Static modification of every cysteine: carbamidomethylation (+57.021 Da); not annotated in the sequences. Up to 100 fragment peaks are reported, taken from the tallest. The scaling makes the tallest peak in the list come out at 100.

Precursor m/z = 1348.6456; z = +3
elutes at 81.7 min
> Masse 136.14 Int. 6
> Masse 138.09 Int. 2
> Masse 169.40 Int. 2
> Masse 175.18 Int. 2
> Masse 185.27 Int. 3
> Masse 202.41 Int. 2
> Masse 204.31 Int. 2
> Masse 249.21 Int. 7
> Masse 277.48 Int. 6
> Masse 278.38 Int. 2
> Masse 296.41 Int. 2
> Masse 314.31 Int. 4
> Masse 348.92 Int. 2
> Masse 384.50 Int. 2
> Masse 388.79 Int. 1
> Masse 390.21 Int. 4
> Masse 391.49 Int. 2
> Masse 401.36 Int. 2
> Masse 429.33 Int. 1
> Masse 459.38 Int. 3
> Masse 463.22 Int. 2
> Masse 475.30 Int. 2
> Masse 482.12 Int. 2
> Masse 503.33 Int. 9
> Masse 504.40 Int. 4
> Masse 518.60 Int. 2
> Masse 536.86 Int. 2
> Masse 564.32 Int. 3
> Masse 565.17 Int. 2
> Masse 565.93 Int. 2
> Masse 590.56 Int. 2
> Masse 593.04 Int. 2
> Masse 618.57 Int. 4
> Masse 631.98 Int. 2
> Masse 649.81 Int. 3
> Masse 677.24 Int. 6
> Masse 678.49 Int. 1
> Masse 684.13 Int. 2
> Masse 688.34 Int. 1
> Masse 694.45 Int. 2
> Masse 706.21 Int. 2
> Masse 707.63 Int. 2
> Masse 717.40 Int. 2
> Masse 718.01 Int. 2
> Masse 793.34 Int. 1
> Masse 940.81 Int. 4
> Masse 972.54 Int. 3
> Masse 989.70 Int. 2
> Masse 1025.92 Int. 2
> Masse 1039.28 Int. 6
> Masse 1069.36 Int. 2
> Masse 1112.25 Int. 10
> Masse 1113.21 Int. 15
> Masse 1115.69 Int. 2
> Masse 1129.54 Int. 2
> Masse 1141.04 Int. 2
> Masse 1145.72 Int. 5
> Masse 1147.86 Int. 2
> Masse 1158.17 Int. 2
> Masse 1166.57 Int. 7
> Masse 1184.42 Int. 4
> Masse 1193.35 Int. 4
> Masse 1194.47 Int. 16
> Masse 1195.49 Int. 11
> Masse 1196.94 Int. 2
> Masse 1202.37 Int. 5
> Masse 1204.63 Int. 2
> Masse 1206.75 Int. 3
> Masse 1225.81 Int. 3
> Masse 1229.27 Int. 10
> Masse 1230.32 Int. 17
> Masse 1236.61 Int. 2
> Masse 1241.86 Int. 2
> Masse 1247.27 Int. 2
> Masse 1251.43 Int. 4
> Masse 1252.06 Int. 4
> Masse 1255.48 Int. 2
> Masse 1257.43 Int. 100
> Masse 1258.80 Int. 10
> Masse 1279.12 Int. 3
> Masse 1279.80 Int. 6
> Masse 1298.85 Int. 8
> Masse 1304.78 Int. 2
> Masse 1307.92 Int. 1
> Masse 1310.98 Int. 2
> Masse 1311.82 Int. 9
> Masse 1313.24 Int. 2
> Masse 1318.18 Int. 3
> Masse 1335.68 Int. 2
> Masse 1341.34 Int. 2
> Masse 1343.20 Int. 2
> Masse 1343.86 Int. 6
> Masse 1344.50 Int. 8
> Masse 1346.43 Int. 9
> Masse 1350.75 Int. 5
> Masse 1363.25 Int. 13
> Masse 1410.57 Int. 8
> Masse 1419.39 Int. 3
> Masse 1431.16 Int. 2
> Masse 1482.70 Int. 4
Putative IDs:
#1 LYPSESYLQN[+0.9840]YEVAYPDCSPVHLISEASLVDLNTR (confidence 0.25)
#2 LYPSESYLQ[+0.9840]NYEVAYPDCSPVHLISEASLVDLNTR (confidence 0.10)
#3 another sequence or form (confidence 0.65)
Explained peaks for the first candidate:
* 390.21 = y3
* 503.33 = y4
* 717.40 = y6
* 459.38 = y8^2+
* 1204.63 = y11
* 1112.25 = y20^2+
* 1229.27 = y22^2+
* 1343.20 = y24^2+
* 677.24 = b6
* 1141.04 = b19^2+
* 1230.32 = b21-H2O^2+
* 249.21 = a2
* 136.14 = Y immonium
* 504.40 = y4 M+1

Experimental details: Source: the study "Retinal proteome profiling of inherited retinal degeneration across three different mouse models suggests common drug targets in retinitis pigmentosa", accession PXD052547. The sample is from Mus musculus. Enzyme: trypsin. For these measurements the instrument was Orbitrap Fusion Lumos and fragmentation was done by HCD. Fragment m/z values are accurate only to about 0.5.